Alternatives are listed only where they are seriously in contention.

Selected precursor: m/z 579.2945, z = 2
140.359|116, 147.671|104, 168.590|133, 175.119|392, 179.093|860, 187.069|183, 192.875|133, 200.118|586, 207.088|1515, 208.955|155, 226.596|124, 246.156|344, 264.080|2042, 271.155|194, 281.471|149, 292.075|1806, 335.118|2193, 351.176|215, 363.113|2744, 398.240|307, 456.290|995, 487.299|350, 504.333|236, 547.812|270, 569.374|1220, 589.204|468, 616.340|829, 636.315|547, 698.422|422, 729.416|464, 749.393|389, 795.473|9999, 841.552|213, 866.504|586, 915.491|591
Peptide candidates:
1. NETDELIPAR - 0.90
Chemical formula: C48H80N14O19 | Mass error: +1.8 ppm | Bonds covered: 5 of 9 | Species: Arabidopsis thaliana | Order not fixed by the main ion series: N1-D4, I7-P8
Interpreted peaks: 569.374 [y5]; 456.290 [y4]; 589.204 [b5]; 698.422 [y6]; 175.119 [y1]; 246.156 [y2]

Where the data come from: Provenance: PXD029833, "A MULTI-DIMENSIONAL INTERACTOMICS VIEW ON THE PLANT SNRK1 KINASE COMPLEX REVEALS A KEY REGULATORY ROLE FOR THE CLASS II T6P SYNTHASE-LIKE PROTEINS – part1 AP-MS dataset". The sample is from Arabidopsis thaliana. Digestion of the proteins employed trypsin.